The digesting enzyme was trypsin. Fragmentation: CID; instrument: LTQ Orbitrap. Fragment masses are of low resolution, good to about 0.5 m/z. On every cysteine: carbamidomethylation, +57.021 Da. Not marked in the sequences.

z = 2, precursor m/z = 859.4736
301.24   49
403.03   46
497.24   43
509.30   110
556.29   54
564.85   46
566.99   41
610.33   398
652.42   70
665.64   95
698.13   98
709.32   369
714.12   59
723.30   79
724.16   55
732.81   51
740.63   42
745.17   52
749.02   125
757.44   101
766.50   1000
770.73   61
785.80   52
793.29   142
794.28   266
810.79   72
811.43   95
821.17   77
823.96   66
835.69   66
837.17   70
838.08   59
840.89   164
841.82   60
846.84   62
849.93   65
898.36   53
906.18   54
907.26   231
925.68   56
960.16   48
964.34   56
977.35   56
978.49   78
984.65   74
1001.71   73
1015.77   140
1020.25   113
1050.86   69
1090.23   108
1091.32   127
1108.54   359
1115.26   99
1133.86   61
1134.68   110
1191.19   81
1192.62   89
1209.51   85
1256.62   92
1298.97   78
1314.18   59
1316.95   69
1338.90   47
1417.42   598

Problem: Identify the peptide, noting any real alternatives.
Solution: SVNPWNILAITFTNK
ID confidence: 99%
Other possibilities: nothing close

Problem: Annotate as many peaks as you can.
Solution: 766.50: y(13) 2+, 1417.42: y(12), 610.33: y(5), 709.32: y(12) 2+, 1108.54: b(10), 794.28: y(7), 907.26: y(8) or b(8)-NH3, 793.29: b(7)-H2O, 1091.32: b(10)-NH3, 1020.25: y(9), 1134.68: y(10), 509.30: y(4), 757.44: y(13)-H2O 2+, 698.13: b(6), 811.43: b(7), 1192.62: b(11)-NH3, 1209.51: b(11), 723.30: y(6), 978.49: b(9)-NH3, 977.35: b(9)-H2O, 556.29: a(5), 566.99: b(5)-NH3

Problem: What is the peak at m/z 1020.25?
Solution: The m/z 1020.25 peak is y(9), meaning the last 9 residues (ILAITFTNK), charge 1+.

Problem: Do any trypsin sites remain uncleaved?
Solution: Missed cleavages: none.